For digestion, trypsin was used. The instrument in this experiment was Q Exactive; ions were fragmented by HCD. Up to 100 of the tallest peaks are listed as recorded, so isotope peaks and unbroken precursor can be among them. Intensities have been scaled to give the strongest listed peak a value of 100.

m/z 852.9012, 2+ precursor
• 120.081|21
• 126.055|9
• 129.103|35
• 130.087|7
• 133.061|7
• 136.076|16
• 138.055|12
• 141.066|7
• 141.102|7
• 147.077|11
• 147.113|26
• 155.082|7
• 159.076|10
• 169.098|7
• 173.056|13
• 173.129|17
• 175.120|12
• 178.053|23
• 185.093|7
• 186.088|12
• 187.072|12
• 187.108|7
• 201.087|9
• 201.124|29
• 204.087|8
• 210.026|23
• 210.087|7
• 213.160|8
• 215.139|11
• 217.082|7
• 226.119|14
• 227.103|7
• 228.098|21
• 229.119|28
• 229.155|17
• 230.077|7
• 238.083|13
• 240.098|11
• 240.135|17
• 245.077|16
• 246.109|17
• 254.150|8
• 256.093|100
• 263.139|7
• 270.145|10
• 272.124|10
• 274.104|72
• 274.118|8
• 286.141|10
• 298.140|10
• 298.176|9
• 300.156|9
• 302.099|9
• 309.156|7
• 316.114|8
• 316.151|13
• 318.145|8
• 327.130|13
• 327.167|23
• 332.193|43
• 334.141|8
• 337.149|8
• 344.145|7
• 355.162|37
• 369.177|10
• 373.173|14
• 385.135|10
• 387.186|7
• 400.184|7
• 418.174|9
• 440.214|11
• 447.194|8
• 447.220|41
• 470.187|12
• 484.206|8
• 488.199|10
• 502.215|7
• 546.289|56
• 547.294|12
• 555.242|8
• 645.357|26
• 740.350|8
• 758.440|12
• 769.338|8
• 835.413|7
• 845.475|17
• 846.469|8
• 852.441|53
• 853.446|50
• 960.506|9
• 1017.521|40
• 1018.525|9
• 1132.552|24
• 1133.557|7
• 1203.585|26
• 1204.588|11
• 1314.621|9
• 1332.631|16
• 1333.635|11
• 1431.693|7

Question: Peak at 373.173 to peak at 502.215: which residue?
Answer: Peak-to-peak difference 129.042; matches glutamate (E), residue mass 129.043.

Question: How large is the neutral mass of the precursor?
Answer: M = (m/z − 1.00728) × 2 = 1703.788 Da.

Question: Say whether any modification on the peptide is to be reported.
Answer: No.

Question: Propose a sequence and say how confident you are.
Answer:
1. DGTVEADGDSLVVDGQK (confidence 99%)

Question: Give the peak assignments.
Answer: 147.113 = y(1), 332.193 = y(3), 447.220 = y(4), 546.289 = y(5), 645.357 = y(6), 758.440 = y(7), 845.475 = y(8), 960.506 = y(9), 1017.521 = y(10), 1132.552 = y(11), 1203.585 = y(12), 1332.631 = y(13), 1431.693 = y(14), 173.056 = b(2), 274.104 = b(3), 373.173 = b(4), 502.215 = b(5), 129.103 = y(1)-H2O, 130.087 = y(1)-NH3, 1314.621 = y(13)-H2O, 256.093 = b(3)-H2O, 355.162 = b(4)-H2O, 484.206 = b(5)-H2O, 555.242 = b(6)-H2O, 246.109 = a(3), 141.066 = GT-H2O internal, 159.076 = GT internal, 173.129 = TV-CO internal, 186.088 = GQ internal, 187.072 = AD internal, 201.087 = EA internal, 201.124 = TV internal, 213.160 = LV internal, 229.119 = VE internal, 272.124 = VDG internal, 298.140 = DSL-H2O internal, 300.156 = VEA internal, 316.114 = EAD internal, 316.151 = DSL internal, 387.186 = GTVE internal, 400.184 = VDGQ internal, 547.294 = y(5) M+1, 1018.525 = y(10) M+1, 1133.557 = y(11) M+1, 1204.588 = y(12) M+1, 1333.635 = y(13) M+1

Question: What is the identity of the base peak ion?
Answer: The signal at m/z 256.093 is annotated b(3)-H2O: the first 3 residues (DGT), charge 1+ after loss of water.

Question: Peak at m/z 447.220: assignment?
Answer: The ion observed at m/z 447.220 is y(4). It represents the last 4 residues (DGQK), charge 1+.

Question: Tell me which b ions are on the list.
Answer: b2, b3, b4 and b5.